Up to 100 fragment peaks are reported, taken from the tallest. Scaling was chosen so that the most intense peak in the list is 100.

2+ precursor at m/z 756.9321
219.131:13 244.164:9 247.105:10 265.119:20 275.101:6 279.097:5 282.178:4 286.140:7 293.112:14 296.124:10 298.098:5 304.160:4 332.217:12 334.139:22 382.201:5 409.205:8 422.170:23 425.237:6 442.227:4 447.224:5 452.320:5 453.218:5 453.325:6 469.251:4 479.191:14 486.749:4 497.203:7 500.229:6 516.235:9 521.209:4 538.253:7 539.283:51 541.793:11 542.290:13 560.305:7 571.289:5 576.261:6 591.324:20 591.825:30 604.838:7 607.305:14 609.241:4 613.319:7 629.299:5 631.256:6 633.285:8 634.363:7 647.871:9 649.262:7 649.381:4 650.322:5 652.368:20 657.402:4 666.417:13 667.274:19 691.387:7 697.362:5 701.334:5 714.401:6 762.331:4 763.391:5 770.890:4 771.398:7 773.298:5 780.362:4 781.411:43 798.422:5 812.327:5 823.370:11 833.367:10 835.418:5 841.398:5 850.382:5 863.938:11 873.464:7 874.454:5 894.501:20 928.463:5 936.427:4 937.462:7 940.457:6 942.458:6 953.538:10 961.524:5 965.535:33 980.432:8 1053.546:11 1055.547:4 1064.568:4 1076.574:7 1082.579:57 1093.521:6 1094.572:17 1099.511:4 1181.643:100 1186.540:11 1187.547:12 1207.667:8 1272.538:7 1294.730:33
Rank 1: KLPIDVTEGEVISL
Estimated probability: 99%
Close rivals: none close
Chemical formula: C68H117N15O23; Calculated mass: 1511.8447 Da; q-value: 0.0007; Source protein: Polypyrimidine tract-binding protein 1 (PTBP1, P26599); Residues: 65-78; Termini: one end was not made by the enzyme; Residues whose order the peaks leave open: K1-I4, D5-V6, T7-G9
Peak labels:
ion	m/z
y(2)	219.131
int(GEV)	286.140
y(3)	332.217
b(4)	452.320
b(10)++	541.793
b(10)++ iso1	542.290
b(11)++	591.324
b(12)++	647.871
b(6)-NH3	649.381
b(6)	666.417
b(13)++	691.387
b(9)	953.538
b(10)-H2O	1064.568
b(10)	1082.579
b(11)	1181.643
b(12)	1294.730

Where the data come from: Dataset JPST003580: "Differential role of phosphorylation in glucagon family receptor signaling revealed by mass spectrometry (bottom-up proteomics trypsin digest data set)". Organism of origin: Homo sapiens. Digestion of the proteins employed trypsin.